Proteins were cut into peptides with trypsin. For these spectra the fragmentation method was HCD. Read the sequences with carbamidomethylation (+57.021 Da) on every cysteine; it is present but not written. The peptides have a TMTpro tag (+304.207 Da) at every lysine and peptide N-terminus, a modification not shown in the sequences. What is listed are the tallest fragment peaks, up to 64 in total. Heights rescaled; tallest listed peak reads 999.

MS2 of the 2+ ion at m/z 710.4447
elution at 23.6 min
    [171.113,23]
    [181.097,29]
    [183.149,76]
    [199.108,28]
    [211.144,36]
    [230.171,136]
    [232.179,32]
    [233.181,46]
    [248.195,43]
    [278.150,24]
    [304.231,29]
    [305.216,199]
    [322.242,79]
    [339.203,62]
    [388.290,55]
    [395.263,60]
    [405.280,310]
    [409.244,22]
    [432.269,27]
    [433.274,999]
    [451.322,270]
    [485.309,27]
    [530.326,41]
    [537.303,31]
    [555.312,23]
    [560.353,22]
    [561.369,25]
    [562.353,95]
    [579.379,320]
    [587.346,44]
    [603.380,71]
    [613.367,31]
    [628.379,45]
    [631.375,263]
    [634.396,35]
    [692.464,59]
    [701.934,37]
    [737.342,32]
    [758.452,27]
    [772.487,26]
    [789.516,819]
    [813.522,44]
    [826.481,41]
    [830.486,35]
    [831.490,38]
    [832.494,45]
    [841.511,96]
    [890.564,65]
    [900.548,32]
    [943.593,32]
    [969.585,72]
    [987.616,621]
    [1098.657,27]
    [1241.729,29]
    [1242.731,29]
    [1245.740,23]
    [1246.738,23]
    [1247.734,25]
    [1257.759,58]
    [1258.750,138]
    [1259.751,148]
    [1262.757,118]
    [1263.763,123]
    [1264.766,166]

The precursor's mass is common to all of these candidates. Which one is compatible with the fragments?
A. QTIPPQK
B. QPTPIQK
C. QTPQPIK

Select B (QPTPIQK).

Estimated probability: 0.99
Peaks accounted for: 451.322 -> y(1) | 579.379 -> y(2) | 692.464 -> y(3) | 789.516 -> y(4) | 395.263 -> y(4)(2+) | 890.564 -> y(5) | 987.616 -> y(6) | 433.274 -> b(1) | 530.326 -> b(2) | 631.375 -> b(3) | 841.511 -> b(5) | 561.369 -> y(2)-H2O | 562.353 -> y(2)-NH3 | 772.487 -> y(4)-NH3 | 485.309 -> y(6)-H2O(2+) | 613.367 -> b(3)-H2O | 405.280 -> a(1) | 603.380 -> a(3) | 813.522 -> a(5) | 701.934 -> prec-NH3(2+) | 171.113 -> int. PT-CO | 181.097 -> int. PT-H2O | 183.149 -> int. PI-CO | 199.108 -> int. PT | 211.144 -> int. PI | 339.203 -> int. PIQ | 409.244 -> int. PTPI | 537.303 -> int. PTPIQ | 305.216 -> cleaved tag